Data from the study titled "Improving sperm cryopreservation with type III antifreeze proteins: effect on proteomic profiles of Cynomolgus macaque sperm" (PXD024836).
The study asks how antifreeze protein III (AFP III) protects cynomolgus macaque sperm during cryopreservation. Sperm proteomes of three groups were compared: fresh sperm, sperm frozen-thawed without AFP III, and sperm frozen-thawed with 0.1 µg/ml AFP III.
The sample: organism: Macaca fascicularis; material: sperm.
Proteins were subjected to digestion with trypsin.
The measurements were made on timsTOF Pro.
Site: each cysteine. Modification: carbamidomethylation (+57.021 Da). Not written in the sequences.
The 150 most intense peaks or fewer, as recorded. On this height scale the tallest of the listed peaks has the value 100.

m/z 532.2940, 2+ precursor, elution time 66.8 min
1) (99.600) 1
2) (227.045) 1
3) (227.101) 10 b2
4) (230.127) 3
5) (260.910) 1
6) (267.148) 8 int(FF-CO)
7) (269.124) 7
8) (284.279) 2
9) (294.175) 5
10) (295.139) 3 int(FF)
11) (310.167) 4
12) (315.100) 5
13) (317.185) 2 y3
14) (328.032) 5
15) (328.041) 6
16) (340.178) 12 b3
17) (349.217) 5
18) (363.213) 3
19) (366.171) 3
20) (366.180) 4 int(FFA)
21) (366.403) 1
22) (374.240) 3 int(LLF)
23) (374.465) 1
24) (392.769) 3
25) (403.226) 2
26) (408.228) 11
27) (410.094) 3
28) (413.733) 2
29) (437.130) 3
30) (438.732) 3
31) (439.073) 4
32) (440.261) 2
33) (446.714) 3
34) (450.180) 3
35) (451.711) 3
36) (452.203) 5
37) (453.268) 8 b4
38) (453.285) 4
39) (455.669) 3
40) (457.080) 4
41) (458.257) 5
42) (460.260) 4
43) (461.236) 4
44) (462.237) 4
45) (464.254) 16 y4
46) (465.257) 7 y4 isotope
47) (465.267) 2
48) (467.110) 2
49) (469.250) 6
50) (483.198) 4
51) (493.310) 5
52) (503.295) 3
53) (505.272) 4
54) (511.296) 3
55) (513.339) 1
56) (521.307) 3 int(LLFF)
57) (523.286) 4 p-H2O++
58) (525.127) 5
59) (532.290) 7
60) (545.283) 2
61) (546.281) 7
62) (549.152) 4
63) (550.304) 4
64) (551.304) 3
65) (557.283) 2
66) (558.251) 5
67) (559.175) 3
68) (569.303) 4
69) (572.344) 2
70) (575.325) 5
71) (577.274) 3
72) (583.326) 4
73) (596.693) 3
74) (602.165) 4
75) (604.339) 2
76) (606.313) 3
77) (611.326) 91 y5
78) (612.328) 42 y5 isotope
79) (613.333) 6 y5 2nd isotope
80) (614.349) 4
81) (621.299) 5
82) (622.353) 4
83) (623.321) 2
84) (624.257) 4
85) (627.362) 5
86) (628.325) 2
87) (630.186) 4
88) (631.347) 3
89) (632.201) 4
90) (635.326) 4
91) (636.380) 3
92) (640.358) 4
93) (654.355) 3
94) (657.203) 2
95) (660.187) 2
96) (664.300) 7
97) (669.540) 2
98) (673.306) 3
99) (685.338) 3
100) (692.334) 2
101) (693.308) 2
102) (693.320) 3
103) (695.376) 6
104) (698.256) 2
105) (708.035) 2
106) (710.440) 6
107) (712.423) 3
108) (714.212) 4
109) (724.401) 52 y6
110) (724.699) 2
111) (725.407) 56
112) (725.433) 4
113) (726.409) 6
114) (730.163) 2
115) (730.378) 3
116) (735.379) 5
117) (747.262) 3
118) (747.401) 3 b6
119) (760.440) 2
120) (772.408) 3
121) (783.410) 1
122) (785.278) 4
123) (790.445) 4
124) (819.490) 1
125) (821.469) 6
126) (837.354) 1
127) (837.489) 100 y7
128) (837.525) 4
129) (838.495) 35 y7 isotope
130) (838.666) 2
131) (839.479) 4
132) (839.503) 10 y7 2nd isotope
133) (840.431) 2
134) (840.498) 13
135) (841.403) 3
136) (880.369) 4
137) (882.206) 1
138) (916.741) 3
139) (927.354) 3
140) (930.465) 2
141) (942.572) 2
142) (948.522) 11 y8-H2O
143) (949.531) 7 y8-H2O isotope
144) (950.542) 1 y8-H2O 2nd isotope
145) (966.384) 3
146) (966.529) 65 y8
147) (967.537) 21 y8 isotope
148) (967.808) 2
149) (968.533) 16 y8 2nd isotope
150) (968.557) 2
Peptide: PELLFFAAR - 99%
Modified residues: none | Elemental formula: C52H78N12O12 | Calculated monoisotopic mass: 1062.5862 Da | Bonds covered: 6 of 8 | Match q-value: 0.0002 | Neutral mass: 1062.573 Da